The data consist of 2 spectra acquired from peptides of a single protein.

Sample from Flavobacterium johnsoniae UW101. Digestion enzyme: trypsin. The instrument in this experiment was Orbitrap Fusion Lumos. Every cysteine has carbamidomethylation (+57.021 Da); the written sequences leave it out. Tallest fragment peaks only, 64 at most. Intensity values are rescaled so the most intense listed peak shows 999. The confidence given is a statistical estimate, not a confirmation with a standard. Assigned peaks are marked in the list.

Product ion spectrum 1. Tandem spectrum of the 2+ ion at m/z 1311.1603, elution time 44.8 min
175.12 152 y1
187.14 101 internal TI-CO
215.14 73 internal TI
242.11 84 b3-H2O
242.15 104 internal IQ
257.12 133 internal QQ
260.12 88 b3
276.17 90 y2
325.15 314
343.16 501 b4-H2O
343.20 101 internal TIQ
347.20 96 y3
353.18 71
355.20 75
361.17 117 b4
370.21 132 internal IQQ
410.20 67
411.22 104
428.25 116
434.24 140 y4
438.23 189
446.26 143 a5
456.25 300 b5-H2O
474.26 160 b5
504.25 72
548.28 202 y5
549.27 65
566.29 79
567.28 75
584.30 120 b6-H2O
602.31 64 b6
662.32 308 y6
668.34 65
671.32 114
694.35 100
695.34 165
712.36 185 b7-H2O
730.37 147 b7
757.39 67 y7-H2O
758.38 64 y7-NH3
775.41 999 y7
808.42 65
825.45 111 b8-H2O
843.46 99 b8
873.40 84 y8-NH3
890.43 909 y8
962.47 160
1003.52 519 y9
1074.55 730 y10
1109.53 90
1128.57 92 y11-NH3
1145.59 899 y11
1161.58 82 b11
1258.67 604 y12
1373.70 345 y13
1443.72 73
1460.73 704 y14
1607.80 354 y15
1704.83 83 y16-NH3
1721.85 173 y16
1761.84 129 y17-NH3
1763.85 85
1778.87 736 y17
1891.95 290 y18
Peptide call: TGTTIQQLGNFSDIAALDLNNSATR, confident

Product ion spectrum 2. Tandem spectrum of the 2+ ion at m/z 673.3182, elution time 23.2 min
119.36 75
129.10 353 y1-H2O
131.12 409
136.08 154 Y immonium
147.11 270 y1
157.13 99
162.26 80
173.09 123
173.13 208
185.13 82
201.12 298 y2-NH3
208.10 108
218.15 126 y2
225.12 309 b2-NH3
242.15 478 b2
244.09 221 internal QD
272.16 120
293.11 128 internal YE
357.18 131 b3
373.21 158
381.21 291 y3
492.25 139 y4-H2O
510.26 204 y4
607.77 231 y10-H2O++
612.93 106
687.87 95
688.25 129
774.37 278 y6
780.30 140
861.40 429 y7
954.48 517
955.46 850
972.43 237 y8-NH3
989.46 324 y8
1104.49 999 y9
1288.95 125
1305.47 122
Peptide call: LQDQSTYEYAK, confident

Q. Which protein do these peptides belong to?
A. Candidate alpha glycosidase Glycoside hydrolase family 13 (Fjoh_1208, A5FKN4).

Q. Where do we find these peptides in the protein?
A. TGTTIQQLGNFSDIAALDLNNSATR (159-183), LQDQSTYEYAK (272-282).

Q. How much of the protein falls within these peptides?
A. Coverage: 36 of 1038 residues, 3%.